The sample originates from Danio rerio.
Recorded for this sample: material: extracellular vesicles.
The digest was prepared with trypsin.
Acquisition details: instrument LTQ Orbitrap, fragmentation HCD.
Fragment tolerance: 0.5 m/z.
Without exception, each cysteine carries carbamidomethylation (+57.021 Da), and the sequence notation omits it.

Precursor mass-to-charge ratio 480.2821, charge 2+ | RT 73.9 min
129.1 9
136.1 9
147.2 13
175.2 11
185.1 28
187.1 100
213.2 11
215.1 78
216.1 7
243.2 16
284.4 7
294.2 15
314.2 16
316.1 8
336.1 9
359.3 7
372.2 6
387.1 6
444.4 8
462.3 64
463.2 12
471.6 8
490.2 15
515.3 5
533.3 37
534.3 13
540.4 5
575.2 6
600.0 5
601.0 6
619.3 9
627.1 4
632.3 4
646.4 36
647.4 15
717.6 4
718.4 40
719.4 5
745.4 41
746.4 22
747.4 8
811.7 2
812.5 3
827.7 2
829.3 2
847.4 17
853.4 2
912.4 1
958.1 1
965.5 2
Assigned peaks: y1 +K at 147.2 | y2 +F at 294.2 | y4 +PA at 462.3 | y5 +A at 533.3 | y6 +I at 646.4 | y7 +V at 745.4 | b2 +DV at 215.1 | b3 +V at 314.2 | y1-H2O at 129.1 | y5-H2O at 515.3 | a2 at 187.1 | y4 M+1 at 463.2 | y5 M+1 at 534.3 | y6 M+1 at 647.4 | y7 M+1 at 746.4
Assignment: DVVIAPAFK
Confidence: 99%
Runners-up: none in contention
Elemental formula: C46H74N10O12
Calculated monoisotopic mass: 958.5488 Da
Precursor error: +0.9 ppm
Protein match: Titin isoform X1 (ttn.2, A0AC58GHF7)
Location: 20842-20850
Organism: Danio rerio
Stretches of unproven order: D1-V2, P6-A7